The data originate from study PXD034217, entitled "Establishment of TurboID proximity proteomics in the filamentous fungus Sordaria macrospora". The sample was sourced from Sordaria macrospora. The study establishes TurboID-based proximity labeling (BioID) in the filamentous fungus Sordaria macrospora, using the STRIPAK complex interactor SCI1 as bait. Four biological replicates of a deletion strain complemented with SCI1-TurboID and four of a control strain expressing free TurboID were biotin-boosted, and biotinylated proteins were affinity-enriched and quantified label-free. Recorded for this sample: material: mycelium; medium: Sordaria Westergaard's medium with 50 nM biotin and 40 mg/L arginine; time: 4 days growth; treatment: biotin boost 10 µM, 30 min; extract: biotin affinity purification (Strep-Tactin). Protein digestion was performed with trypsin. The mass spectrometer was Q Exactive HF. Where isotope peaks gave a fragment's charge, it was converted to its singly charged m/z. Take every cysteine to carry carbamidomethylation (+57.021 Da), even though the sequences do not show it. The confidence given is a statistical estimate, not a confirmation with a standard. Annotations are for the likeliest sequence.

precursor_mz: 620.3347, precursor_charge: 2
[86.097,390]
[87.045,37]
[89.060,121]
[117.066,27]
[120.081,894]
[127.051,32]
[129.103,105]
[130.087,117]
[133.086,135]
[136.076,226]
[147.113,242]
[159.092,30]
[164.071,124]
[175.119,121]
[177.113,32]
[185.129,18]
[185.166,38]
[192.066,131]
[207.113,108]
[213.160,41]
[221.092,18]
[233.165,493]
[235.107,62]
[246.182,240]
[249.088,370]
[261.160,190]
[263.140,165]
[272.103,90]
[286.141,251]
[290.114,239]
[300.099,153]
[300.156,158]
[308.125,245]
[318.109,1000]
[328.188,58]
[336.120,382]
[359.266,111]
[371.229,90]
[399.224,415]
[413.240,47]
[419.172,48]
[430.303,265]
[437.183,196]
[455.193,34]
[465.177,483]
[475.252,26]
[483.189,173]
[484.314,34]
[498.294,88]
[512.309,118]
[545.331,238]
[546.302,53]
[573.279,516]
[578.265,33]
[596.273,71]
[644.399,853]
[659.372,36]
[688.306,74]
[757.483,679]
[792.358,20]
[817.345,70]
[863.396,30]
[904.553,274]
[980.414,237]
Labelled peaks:
mz,ion
147.113,y1
246.182,y2
359.266,y3
430.303,y4
545.331,y5
644.399,y6
757.483,y7
904.553,y8
192.066,b1
249.088,b2
336.120,b3
483.189,b4
596.273,b5
129.103,y1-H2O
130.087,y1-NH3
318.109,b3-H2O
465.177,b4-H2O
578.265,b5-H2O
792.358,b7-H2O
863.396,b8-H2O
164.071,a1
221.092,a2
308.125,a3
455.193,a4
185.129,int. AL
185.166,int. IV-CO
207.113,int. SF-CO
213.160,int. IV
233.165,int. FI-CO
235.107,int. SF
261.160,int. FI
286.141,int. VDA
300.156,int. DAL
328.188,int. IVD
399.224,int. IVDA
86.097,imm L/I
120.081,imm F
136.076,imm Y
Peptide call: [Formyl]-YGSFIVDALVK (prob. 90%)
Modified residues: formylation on the N-terminus; Molecular formula: C59H90N12O17; Calculated mass: 1238.6547 Da; Error: +0.1 ppm; Matched intensity: 77%; Source protein: Biotin carboxylase (SMACR_09567, A0A8S8ZG96); Taxon: Sordaria macrospora; Precursor neutral mass: 1238.655 Da; Residues whose order the peaks leave open: none